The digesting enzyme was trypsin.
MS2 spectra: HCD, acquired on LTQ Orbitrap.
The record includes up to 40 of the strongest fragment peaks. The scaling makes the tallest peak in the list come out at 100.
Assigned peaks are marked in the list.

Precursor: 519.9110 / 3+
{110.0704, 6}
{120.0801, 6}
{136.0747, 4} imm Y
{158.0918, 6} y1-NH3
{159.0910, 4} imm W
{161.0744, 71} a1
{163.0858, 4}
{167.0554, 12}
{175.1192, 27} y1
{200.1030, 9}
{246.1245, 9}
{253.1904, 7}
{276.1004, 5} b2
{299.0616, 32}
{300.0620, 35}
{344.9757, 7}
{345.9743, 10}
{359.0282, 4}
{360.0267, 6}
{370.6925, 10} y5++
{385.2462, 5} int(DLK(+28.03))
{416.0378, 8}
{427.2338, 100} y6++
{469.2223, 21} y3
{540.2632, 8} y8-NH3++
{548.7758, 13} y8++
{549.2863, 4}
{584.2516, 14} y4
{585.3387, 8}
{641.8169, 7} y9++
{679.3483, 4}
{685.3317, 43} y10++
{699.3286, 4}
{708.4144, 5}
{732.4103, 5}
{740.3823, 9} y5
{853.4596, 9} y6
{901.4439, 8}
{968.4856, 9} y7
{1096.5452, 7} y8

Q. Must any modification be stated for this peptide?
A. Yes. The peptide carries the following: dimethylation on the N-terminus, carbamidomethylation on C1 and dimethylation on K7.

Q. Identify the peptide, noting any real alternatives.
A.
  (+28.03)-C(+57.02)SWQDLK(+28.03)DYMR | 0.90